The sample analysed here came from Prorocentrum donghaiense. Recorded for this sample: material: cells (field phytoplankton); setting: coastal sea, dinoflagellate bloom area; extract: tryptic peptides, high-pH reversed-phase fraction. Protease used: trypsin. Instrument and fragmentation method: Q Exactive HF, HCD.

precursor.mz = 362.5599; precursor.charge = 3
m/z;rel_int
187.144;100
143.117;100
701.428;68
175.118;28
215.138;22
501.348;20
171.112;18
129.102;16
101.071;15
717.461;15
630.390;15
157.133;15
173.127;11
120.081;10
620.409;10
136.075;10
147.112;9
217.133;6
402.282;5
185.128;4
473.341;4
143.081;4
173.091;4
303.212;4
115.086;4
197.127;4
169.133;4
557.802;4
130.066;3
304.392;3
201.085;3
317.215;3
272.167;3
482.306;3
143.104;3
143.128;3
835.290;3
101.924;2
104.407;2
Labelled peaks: 175.118 = y1 +R | 303.212 = y2 +K | 402.282 = y3 +V | 501.348 = y4 +V | 630.390 = y5 +E | 701.428 = y6 +A | 171.112 = b2 +AV | 143.117 = a2 | 157.133 = int. LA-CO | 173.091 = int. AE-CO | 185.128 = int. LA | 187.144 = int. TL-CO | 197.127 = int. TL-H2O | 201.085 = int. AE | 215.138 = int. TL
Candidate: AVTLAEVVKR
Estimated confidence: confident
Modified residues: none
Matched intensity: 73%
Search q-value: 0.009
Protein: DNA/RNA-binding protein Alba-like domain-containing protein (PCOR1329_LOCUS14942, A0ABN9QU43)
Residues: 60-69
Precursor neutral mass: 1084.658 Da
Stretches of unproven order: A1-V2, T3-L4